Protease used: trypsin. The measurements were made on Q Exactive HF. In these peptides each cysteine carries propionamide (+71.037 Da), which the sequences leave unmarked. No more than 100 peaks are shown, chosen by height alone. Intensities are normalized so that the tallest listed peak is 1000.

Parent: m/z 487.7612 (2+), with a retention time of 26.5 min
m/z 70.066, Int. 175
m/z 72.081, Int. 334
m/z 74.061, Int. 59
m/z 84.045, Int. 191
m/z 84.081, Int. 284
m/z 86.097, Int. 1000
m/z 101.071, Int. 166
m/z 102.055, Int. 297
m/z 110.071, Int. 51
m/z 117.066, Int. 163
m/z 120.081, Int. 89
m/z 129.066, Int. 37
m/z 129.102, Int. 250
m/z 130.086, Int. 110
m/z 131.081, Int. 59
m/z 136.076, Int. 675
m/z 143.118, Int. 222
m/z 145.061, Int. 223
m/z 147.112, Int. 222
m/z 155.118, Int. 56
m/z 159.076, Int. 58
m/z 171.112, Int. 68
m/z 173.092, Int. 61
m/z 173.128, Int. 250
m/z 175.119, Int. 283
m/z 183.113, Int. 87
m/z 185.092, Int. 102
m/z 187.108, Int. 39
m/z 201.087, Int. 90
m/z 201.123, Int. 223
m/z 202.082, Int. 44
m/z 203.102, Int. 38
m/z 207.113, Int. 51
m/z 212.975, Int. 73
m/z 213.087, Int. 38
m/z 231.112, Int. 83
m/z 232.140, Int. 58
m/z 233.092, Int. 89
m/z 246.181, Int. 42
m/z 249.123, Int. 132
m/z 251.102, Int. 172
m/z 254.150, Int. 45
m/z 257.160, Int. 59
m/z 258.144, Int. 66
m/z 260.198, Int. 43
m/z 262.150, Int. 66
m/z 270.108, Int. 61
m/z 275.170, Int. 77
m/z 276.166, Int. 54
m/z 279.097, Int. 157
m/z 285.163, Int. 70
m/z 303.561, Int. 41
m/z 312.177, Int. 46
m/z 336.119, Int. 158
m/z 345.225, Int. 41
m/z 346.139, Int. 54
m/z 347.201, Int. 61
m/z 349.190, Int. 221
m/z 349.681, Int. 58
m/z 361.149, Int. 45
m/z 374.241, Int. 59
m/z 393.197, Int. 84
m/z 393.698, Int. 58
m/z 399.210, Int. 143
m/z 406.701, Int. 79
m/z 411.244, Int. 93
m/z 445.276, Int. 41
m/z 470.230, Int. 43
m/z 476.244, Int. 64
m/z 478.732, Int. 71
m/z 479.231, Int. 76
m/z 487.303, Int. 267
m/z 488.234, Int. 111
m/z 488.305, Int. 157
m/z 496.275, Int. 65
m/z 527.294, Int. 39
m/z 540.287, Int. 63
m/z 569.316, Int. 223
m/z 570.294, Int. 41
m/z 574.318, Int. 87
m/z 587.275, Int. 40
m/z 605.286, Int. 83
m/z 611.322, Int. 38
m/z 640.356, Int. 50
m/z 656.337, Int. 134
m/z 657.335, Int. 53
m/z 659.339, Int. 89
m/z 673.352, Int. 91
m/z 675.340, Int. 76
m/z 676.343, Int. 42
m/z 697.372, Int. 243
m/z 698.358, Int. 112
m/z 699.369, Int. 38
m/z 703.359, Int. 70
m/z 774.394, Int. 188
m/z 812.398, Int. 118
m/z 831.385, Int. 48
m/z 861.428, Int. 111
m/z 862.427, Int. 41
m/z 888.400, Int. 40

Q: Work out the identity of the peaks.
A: y1 at 147.112, y2 at 275.170, y3 at 374.241, y4 at 445.276, y5 at 574.318, y6 at 703.359, y7 at 774.394, y8 at 861.428, b2 at 201.123, y1-H2O at 129.102, y1-NH3 at 130.086, y2-H2O at 257.160, y2-NH3 at 258.144, b2-H2O at 183.113, b3-H2O at 254.150, a2 at 173.128, immonium V at 72.081, immonium E-H2O at 84.045, immonium K-NH3 at 84.081, immonium L/I at 86.097, immonium Q at 101.071, immonium E at 102.055, y8 13C at 862.427

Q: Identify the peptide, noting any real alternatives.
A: LSAEEAVQK, confident, 99%

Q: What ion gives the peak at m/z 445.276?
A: mz=445.276; ion=y4; description=the last 4 residues (AVQK), charge 1+

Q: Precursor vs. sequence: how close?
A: From the calculated m/z, 487.7613, an error of -0.2 ppm follows.

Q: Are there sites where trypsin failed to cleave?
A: It has none.